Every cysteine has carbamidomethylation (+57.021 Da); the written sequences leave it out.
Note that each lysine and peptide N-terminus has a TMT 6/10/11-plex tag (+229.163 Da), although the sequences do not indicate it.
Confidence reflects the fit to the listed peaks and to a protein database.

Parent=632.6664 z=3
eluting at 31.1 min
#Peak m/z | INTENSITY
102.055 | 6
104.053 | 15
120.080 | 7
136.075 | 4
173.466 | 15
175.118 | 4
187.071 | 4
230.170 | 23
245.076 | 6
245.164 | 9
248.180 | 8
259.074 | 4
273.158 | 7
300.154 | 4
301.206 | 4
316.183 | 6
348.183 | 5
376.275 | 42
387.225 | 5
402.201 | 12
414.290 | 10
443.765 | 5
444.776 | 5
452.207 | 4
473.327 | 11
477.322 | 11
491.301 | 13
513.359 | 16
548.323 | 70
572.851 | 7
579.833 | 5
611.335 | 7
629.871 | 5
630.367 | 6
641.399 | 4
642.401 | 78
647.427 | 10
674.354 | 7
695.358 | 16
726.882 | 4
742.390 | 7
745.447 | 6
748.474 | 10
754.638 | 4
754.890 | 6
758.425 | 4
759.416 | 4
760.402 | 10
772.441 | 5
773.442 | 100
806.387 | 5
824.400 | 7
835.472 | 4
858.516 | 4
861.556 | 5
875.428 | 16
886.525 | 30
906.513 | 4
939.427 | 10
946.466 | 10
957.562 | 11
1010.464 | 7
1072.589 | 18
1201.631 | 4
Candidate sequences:
1. ALVEMLADEM[+15.9949]GDK	99%
Mass error: -0.6 ppm
Cleavages seen: 12 of 12
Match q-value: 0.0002
Observed mass: 1894.977 Da
Residues the ladder does not order: none
Ion assignments: 376.275: y1, 491.301: y2, 548.323: y3, 695.358: y4, 348.183: y4 2+, 824.400: y5, 939.427: y6, 1010.464: y7, 301.206: b1, 414.290: b2, 513.359: b3, 642.401: b4, 773.442: b5, 886.525: b6, 957.562: b7, 1072.589: b8, 1201.631: b9, 316.183: y4-CH4SO 2+, 760.402: y5-CH4SO, 806.387: y5-H2O, 875.428: y6-CH4SO, 946.466: y7-CH4SO, 745.447: a5, 611.335: p-CH4SO 3+, 187.071: internal-AD, 245.076: internal-DE, 300.154: internal-LAD, 102.055: imm(E), 104.053: imm(M), 230.170: whole tag

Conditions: Organism: Thermochaetoides thermophila. Recorded for this sample: strain: CGMCC 3.17990; material: mycelium; medium: CCM medium; time: 3 days growth; temperature: 30, 50 and 55 °C mixed in one TMT set; fraction: 9. Cleaved with trypsin. How were the spectra acquired? On Q Exactive Plus, using HCD.